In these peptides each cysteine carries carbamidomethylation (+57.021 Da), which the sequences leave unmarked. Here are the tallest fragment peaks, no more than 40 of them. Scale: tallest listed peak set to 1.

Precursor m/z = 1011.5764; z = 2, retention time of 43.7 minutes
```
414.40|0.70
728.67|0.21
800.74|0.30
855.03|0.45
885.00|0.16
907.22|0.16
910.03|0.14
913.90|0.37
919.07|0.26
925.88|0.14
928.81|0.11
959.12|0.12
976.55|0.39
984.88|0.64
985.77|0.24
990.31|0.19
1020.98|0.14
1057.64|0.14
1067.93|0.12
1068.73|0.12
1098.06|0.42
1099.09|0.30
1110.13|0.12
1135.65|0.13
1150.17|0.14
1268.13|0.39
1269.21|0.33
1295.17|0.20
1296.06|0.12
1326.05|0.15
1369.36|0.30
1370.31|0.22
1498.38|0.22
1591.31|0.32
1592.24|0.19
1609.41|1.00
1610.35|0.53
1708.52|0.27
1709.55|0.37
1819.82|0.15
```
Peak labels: [(414.40, "y(4)"), (800.74, "y(8)"), (913.90, "y(9)"), (984.88, "y(10)"), (1098.06, "y(11)"), (1268.13, "y(13)"), (925.88, "b(9)"), (1020.98, "b(10)-H2O"), (1591.31, "b(16)-H2O"), (985.77, "y(10) M+1"), (1099.09, "y(11) M+1"), (1269.21, "y(13) M+1")]
Rank 1: VSQPLETGILAIDSAIPIGK
Est. probability: 80%
Precursor neutral mass: 2021.138 Da

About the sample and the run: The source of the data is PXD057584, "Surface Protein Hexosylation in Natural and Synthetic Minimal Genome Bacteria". The study covers Mycoplasmoides genitalium G37 and Mycoplasma mycoides subsp. capri str. GM12. Sample conditions: strain: JCVI-Syn3A; material: membrane-enriched cell fraction; genotype: synthetic minimal genome; medium: SP4 medium with 3 mg/mL maltose; time: stationary phase; extract: trypsin/Lys-C digest, C18 cleanup. The proteins were cleaved with trypsin. Instrument of acquisition: LTQ Orbitrap Velos Pro. Fragment tolerance: 0.5 m/z.